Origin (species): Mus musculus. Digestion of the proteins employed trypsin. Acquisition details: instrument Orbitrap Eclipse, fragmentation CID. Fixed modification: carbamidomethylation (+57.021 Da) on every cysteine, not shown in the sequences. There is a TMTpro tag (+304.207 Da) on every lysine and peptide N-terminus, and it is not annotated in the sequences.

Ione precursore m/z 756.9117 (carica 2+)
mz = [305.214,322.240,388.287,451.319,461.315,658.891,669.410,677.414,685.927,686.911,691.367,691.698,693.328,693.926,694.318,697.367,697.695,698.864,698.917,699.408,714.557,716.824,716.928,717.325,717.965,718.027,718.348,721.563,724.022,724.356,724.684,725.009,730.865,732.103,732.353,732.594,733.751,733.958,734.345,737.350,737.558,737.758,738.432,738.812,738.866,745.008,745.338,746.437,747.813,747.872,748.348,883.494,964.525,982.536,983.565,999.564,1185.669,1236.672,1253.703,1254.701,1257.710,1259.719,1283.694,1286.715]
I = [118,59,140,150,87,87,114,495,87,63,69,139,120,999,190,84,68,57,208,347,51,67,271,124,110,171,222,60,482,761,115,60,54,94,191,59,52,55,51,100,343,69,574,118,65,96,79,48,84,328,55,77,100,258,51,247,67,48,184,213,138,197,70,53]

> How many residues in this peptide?
7 residues in total.

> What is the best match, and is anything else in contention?
RAHS[Phospho]PEK
Reliability: 99%
Other contenders: none found

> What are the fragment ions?
305.214 intact tag | 451.319 y1 | 461.315 b1 | 669.410 b3 | 677.414 y3 | 738.432 b4-H3PO4 | 746.437 y4-H3PO4 | 883.494 y5-H3PO4 | 964.525 b6-H3PO4

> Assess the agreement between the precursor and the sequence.
Calc. m/z 756.9126, error -1.2 ppm.

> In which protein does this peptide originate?
PHD and RING finger domain-containing protein 1 (Phrf1, A6H619), residues 1187 to 1193.